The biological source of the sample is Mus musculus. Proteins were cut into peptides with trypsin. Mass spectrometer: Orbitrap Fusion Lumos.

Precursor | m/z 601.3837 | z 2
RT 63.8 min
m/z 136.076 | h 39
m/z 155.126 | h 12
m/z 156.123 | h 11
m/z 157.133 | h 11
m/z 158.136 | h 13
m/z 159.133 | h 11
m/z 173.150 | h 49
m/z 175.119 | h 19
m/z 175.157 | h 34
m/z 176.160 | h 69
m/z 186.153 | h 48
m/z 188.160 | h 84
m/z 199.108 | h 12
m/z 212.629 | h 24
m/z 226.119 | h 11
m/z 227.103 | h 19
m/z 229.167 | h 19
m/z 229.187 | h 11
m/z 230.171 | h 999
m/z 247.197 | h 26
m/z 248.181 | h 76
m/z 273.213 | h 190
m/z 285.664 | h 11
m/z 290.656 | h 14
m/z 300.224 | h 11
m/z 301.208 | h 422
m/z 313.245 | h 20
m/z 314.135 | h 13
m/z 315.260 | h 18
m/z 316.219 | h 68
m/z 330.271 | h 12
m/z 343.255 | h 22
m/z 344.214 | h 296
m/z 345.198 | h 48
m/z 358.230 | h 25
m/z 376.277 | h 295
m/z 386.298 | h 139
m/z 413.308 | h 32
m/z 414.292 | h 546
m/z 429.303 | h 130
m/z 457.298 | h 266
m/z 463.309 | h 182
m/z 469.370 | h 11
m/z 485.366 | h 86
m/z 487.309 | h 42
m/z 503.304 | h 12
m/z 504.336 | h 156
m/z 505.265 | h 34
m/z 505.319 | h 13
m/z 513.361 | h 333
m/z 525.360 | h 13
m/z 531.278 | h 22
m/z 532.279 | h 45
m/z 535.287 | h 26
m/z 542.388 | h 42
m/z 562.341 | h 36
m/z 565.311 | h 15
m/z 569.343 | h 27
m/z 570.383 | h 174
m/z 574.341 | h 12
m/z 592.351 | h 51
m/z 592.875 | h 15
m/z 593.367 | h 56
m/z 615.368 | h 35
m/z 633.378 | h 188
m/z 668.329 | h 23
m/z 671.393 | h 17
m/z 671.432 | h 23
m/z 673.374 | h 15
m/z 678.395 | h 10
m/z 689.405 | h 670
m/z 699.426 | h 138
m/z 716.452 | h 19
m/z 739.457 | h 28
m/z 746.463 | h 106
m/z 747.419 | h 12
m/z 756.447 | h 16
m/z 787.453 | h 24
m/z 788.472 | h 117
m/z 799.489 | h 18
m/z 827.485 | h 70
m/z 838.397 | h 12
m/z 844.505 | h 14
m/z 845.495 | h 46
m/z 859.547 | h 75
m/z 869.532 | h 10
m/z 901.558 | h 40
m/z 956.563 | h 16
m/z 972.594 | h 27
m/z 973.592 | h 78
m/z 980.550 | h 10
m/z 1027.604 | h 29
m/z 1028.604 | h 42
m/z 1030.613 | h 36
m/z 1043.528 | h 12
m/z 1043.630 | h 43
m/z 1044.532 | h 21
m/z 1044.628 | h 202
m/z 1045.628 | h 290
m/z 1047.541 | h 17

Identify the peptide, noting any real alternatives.
- (tmt)-AIVPESK(tmt), probability 98%

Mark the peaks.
{"376.277": "y1+", "463.309": "y2+", "592.351": "y3+", "689.405": "y4+", "788.472": "y5+", "901.558": "y6+", "301.208": "b1+", "414.292": "b2+", "513.361": "b3+", "739.457": "b5+", "574.341": "y3-H2O+", "671.393": "y4-H2O+", "273.213": "a1+", "386.298": "a2+", "485.366": "a3+", "592.875": "prec-NH3++", "314.135": "int PES", "230.171": "cleaved tag"}

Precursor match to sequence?
By calculation the m/z is 601.3815, which means an error of +3.7 ppm.

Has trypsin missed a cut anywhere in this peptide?
It has none.